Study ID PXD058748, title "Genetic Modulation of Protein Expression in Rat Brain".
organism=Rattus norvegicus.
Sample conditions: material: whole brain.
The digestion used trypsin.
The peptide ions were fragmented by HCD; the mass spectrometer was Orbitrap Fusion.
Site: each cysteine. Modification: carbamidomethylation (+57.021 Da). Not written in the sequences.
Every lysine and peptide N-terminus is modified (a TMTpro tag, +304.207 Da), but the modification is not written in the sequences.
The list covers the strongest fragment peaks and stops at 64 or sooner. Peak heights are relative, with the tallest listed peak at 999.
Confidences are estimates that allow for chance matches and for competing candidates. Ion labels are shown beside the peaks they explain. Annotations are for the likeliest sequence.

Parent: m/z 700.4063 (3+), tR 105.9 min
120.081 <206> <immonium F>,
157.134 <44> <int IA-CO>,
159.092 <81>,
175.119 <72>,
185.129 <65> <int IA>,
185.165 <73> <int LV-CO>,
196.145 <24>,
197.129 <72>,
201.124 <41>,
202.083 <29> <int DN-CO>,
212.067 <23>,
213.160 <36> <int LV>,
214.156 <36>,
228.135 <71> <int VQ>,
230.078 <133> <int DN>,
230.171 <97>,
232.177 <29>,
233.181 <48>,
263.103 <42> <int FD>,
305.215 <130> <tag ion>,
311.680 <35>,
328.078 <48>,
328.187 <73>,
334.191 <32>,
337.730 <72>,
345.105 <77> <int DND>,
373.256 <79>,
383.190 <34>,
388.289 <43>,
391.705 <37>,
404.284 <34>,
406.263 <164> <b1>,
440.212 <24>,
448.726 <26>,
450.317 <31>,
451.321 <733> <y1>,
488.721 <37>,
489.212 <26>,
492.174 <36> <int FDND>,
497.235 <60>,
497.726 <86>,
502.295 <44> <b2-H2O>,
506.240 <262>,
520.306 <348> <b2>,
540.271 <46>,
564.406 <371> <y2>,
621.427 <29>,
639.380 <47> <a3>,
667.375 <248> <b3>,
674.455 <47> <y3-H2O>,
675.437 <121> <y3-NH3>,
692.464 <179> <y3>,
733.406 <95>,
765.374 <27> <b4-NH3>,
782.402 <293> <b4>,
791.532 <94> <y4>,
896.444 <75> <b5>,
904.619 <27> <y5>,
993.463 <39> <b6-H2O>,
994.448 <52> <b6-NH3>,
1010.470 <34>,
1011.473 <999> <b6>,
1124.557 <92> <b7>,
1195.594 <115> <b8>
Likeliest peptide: TNFDNDIALVQLK
P(correct): 99%
Modified residues: only the fixed ones
Elemental formula: C82[13C]14H157N19[15N]4O28
Precursor mass error: +2.4 ppm
Taxon: Rattus norvegicus
Measured neutral mass: 2098.197 Da
Stretches of unproven order: none